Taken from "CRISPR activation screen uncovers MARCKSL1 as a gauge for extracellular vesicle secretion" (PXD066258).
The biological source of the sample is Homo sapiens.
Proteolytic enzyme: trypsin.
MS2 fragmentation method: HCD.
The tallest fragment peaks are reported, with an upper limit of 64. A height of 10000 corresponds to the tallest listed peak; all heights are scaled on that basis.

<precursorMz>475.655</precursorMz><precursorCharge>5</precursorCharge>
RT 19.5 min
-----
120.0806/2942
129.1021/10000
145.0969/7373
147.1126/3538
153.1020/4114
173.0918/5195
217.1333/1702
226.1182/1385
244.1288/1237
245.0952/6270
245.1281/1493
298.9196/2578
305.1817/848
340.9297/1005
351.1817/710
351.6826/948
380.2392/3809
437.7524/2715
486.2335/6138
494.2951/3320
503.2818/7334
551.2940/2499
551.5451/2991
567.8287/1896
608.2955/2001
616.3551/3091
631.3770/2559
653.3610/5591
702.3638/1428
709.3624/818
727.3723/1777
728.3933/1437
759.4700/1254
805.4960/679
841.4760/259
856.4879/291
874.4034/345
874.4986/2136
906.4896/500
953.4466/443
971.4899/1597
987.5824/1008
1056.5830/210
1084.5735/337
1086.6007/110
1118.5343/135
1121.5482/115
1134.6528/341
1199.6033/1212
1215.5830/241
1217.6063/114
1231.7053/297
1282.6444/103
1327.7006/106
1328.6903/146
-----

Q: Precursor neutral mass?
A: Computed: 2373.239 Da. Method: (m/z − 1.00728) × 5.

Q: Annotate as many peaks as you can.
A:
  147.11 y1
  305.18 y3
  503.28 y5
  631.38 y6
  759.47 y7
  380.24 y7++
  874.50 y8
  437.75 y8++
  987.58 y9
  494.30 y9++
  1134.65 y10
  567.83 y10++
  1231.71 y11
  616.36 y11++
  653.36 y18+++
  173.09 b2
  129.10 y1-H2O
  856.49 y8-H2O
  145.10 a2
  217.13 internal PF-CO
  244.13 internal DK
  245.10 internal PM(+15.99)
  245.13 internal PF
  120.08 imm. F

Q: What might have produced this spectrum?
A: ATPM(+15.99)PSRPSTTPFIDKKPTSAK, confident

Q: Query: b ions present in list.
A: b2.

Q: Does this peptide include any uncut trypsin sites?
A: The number of missed sites is 1: after K16.